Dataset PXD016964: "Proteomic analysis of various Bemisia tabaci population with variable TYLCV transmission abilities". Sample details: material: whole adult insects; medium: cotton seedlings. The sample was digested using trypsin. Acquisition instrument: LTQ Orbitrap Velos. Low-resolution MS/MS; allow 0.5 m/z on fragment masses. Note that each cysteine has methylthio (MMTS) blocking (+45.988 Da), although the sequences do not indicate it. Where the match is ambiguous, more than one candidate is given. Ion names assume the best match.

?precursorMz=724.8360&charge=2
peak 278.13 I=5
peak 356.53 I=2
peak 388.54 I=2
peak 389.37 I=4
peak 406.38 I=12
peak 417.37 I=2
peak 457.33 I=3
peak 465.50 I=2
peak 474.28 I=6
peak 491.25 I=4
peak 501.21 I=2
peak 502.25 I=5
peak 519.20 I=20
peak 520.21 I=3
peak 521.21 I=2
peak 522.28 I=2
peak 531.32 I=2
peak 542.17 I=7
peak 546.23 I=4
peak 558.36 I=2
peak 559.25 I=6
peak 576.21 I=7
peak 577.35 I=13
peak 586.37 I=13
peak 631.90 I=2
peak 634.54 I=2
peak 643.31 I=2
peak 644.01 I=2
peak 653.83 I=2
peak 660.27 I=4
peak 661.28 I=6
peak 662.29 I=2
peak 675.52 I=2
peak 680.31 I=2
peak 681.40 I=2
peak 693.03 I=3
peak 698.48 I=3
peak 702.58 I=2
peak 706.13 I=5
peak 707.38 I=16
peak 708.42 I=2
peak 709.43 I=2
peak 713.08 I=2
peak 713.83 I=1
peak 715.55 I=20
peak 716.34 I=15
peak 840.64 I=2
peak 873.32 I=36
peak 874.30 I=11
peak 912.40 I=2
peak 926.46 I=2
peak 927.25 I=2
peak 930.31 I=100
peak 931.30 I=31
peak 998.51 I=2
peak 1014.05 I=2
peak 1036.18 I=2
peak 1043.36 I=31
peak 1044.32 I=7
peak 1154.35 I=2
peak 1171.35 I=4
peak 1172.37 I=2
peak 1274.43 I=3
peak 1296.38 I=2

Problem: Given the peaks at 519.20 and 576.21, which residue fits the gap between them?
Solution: Measured gap 57.01 versus residue mass 57.02: a match to glycine (G).

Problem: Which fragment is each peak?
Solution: 546.23 y4; 661.28 y5; 873.32 y7; 930.31 y8; 1043.36 y9; 522.28 y9^2; 586.37 y10^2; 278.13 b2; 519.20 b4; 576.21 b5; 1274.43 b11; 912.40 y8-18; 577.35 y10-18^2; 501.21 b4-18; 502.25 b4-17; 559.25 b5-17; 491.25 a4; 715.55 precursor-18^2; 520.21 b4 iso1; 662.29 y5 iso1; 874.30 y7 iso1; 931.30 y8 iso1; 1044.32 y9 iso1

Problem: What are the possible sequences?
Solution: YNQLGPDDEELR, 99%

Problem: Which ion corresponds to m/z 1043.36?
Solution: The ion y9 gives the peak at m/z 1043.36; it corresponds to the last 9 residues (LGPDDEELR), charge 1+.

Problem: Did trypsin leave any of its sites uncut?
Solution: Zero.

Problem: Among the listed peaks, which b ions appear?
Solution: b2, b4, b5 and b11.